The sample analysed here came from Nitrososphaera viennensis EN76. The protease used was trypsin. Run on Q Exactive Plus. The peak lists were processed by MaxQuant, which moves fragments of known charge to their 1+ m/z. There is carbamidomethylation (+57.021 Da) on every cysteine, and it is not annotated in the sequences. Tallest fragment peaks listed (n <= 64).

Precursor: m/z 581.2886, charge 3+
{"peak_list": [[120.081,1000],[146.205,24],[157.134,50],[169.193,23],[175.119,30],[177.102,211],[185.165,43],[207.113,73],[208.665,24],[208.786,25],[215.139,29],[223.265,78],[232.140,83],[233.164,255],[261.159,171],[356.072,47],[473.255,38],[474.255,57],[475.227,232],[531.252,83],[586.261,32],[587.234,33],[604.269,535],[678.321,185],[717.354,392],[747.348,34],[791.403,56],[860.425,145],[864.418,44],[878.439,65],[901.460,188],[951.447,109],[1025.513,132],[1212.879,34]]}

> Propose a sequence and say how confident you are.
ASRSEFLSFLENEGR
Confidence: 0.99

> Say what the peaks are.
120.081 (imm F), 175.119 (y1), 232.140 (y2), 233.164 (int FL-CO), 261.159 (int FL), 475.227 (y4), 531.252 (b5), 586.261 (y5-H2O), 587.234 (y5-NH3), 604.269 (y5), 678.321 (b6), 717.354 (y6), 747.348 (b13-NH3(2+)), 791.403 (b7), 860.425 (b8-H2O), 864.418 (y7), 878.439 (b8), 951.447 (y8), 1025.513 (b9)

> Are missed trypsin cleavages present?
Missed after R3; count 1.

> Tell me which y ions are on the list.
y1, y2, y4, y5, y6, y7 and y8.

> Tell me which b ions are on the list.
b5, b6, b7, b8 and b9.